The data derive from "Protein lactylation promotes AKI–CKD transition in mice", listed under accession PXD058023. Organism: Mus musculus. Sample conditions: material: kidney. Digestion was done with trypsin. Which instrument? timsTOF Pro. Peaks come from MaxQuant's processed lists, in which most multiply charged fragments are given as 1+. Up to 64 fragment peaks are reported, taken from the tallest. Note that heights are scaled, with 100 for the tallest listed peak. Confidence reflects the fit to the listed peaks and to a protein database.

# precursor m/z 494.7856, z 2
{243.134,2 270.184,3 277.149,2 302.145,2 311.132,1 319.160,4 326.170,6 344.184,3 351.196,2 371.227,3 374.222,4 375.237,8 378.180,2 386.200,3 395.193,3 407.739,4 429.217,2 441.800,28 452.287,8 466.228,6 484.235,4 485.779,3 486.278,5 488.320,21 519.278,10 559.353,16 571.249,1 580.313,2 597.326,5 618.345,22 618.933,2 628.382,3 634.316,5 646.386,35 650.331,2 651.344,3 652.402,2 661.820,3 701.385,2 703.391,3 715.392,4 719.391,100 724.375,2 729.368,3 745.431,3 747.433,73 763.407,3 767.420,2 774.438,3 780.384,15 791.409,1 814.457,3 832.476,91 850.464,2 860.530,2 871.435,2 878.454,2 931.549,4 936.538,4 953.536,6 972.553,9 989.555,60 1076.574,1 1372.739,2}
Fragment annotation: y3 +DGK at 319.160, y4 +K(lac) at 519.278, y5 +V at 618.345, y6 +T at 719.391, y7 +I at 832.476, y8 +V at 931.549, b3 +GVI at 270.184, b4 +T at 371.227, y6-H2O at 701.385, y6-H2O++ at 351.196, y7-H2O at 814.457, y7-H2O++ at 407.739, b5-H2O at 452.287, b6-H2O at 652.402, b7-H2O at 767.420, precursor-H2O++ at 485.779, precursor-NH3++ at 486.278
Best hit: GVITVK(lac)DGK
Conf.: likely, 75%
Alternatives: something unlisted, long shot, 25%